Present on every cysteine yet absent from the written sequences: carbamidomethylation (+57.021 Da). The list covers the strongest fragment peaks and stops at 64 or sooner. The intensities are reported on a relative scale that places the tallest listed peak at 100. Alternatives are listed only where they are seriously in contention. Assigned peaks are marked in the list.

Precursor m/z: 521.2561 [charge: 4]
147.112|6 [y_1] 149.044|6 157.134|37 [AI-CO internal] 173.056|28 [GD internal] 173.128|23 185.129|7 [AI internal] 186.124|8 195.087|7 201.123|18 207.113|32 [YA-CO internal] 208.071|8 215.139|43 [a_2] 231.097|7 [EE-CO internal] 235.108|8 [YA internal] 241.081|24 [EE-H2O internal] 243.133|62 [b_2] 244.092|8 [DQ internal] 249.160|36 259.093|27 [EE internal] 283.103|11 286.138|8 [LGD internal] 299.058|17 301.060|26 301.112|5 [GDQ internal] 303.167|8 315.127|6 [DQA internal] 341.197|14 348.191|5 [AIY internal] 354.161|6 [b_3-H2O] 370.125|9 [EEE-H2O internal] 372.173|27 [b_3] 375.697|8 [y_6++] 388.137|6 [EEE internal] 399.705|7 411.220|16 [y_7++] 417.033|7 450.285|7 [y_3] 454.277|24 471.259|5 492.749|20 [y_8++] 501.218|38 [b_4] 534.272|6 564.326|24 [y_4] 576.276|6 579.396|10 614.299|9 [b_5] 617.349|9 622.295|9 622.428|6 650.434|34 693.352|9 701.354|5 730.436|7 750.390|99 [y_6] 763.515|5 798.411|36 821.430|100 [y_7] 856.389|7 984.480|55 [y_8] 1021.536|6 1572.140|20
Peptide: IEEELGDQAIYAGENFRK [probable]
PTMs: none; Chemical formula: C91H140N24O32; Calculated monoisotopic mass: 2081.0065 Da; Protein match: Enolase (BJF96_g7533, A0A2J8FR21); Taxon: Verticillium dahliae

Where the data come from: Sample origin: Verticillium dahliae JR2. The sample: strain: JR2; material: mycelium; medium: potato dextrose medium; time: 5 days growth; extract: GFP-Trap pull-down eluate. The proteins underwent trypsin digestion. For these measurements the instrument was Q Exactive HF. Fragment m/z values are singly charged equivalents where a charge could be assigned, and as recorded otherwise.